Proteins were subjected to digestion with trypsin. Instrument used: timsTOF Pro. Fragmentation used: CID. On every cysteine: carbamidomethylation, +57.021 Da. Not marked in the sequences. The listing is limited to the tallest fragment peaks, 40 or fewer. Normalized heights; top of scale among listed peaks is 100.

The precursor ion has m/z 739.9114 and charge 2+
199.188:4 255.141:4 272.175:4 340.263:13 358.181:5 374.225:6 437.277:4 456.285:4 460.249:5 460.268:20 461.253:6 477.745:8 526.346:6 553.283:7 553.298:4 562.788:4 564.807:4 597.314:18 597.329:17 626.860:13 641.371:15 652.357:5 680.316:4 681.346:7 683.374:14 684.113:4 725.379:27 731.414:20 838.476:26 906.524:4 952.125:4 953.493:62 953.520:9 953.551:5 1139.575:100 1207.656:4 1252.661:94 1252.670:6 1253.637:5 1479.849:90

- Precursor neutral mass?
  1477.808 Da, i.e. (m/z − 1.00728) × 2.

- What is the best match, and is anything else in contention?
  - LIIWDLQHSTPR: 99%

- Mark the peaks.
  1139.58: y9+; 1252.66: y10+; 953.49: y8+; 725.38: y6+; 838.48: y7+; 731.41: precursor-NH3++; 597.31: y5+; 641.37: b5+; 683.37: y11++; 340.26: b3+; 526.35: b4+; 460.25: y4+; 1207.66: b10+; 255.14: y2-NH3+; 272.18: y2+

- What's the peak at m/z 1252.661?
  Identity of m/z 1252.661: y10+ - the last 10 residues (IWDLQHSTPR), charge 1+.

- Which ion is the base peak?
  m/z 1139.575 represents y9+, namely the last 9 residues (WDLQHSTPR), charge 1+.

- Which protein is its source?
  Leucine-rich repeat and WD repeat-containing protein 1 (AT9943_LOCUS5251, A0A7G2E253), residues 894 to 905 (shared; other genes: 4).